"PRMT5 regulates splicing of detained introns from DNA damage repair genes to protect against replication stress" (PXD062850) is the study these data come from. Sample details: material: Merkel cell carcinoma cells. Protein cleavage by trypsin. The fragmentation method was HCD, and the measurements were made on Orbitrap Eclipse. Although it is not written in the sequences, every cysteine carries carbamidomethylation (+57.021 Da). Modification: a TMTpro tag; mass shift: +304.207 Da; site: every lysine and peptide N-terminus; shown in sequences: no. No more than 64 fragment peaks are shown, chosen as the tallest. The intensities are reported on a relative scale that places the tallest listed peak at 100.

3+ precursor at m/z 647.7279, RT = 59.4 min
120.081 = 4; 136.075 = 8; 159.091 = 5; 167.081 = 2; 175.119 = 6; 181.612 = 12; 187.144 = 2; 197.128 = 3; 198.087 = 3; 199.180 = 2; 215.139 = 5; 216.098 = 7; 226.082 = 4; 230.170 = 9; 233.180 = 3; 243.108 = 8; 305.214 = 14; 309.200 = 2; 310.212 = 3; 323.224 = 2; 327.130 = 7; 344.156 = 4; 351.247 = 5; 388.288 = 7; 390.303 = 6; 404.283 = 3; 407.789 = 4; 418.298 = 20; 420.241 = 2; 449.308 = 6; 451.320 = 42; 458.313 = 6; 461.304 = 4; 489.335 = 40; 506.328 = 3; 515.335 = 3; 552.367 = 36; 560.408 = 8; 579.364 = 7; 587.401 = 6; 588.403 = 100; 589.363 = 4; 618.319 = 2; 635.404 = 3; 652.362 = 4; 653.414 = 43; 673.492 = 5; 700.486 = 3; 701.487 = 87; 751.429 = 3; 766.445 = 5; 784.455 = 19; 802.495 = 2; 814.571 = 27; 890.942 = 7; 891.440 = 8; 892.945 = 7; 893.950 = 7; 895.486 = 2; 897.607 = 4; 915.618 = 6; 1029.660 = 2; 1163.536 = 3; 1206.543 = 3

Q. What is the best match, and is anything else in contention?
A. LAVILTNQMTTK
Reliability: confident, 99%

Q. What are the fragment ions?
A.
* 187.144 = int(LT-CO)
* 197.128 = int(LT-H2O)
* 198.087 = int(TN-H2O)
* 215.139 = int(LT)
* 216.098 = int(TN)
* 243.108 = int(NQ)
* 305.214 = whole tag
* 344.156 = int(TNQ)
* 390.303 = a1+
* 418.298 = b1+
* 451.320 = y1+
* 489.335 = b2+
* 552.367 = y2+
* 560.408 = a3+
* 588.403 = b3+
* 635.404 = y3-H2O+
* 653.414 = y3+
* 673.492 = a4+
* 701.487 = b4+
* 766.445 = y4-H2O+
* 784.455 = y4+
* 814.571 = b5+
* 895.486 = y5-NH3+
* 897.607 = b6-H2O+
* 915.618 = b6+
* 1029.660 = b7+

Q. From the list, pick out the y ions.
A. y1, y2, y3 and y4.